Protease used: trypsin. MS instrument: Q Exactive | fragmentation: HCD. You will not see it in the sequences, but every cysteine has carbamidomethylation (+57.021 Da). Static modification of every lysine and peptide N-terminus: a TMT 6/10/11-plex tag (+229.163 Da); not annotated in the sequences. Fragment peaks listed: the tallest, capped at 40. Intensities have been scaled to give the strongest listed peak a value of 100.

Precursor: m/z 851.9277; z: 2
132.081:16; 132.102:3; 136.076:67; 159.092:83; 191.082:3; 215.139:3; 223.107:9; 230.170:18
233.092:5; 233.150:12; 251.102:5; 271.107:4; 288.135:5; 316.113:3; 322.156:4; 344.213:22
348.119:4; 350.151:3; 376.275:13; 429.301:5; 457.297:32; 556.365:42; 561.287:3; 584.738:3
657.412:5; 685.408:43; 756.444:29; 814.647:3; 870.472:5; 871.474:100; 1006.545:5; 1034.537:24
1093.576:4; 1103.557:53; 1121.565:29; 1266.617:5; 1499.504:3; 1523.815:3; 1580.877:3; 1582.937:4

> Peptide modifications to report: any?
No, there is none to report.

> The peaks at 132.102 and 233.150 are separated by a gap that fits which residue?
The gap amounts to 101.048; the matching residue is threonine (T) at residue mass 101.048.

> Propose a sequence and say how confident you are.
- NLVEADYSYWTL	high, 99%

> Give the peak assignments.
y1+ at 132.102; imm Y at 136.076; imm W at 159.092; y2-H2O+ at 215.139; internal YS-CO at 223.107; intact tag at 230.170; internal YS-H2O at 233.092; y2+ at 233.150; internal YS at 251.102; internal WT at 288.135; internal EAD at 316.113; internal YW-CO at 322.156; b1+ at 344.213; internal YW at 350.151; a2+ at 429.301; b2+ at 457.297; b3+ at 556.365; a4+ at 657.412; b4+ at 685.408; b5+ at 756.444; b6+ at 871.474; a7+ at 1006.545; b7+ at 1034.537; a8+ at 1093.576; b8-H2O+ at 1103.557; b8+ at 1121.565; b9-H2O+ at 1266.617

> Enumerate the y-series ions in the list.
y1 and y2.